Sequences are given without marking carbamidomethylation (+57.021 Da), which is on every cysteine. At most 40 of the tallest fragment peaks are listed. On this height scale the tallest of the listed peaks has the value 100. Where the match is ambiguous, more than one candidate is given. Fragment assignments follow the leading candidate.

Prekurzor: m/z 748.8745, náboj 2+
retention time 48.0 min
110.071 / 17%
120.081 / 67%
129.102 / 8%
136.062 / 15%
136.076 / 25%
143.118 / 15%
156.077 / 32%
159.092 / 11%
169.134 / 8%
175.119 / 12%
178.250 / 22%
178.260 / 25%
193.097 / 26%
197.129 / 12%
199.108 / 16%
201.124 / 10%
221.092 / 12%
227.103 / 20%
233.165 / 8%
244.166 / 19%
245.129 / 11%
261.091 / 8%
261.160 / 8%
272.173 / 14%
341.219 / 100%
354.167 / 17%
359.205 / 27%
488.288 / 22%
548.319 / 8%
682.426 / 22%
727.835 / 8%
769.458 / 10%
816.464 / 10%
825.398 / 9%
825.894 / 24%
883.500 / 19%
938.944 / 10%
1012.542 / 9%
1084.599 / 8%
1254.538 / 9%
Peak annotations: 359.21 (y3) | 682.43 (y6) | 883.50 (y8) | 354.17 (b3) | 272.17 (y2) | 197.13 (a2) | 175.12 (y1) | 769.46 (y7) | 1012.54 (y9)
Top hit: [-17.0265]-QLEMENSPLLSPR
Confidence: 0.99
Monoisotopic mass: 1495.7341 Da
Mass error: +0.2 ppm
Share of listed intensity explained: 19%
Measured neutral mass: 1495.734 Da
Residues the ladder does not order: Q1-E3, P8-L10

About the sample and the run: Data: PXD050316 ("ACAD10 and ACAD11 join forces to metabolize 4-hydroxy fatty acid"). Material from Homo sapiens was analysed. The digesting enzyme was trypsin. MS/MS on Orbitrap Fusion Lumos, fragmentation by HCD.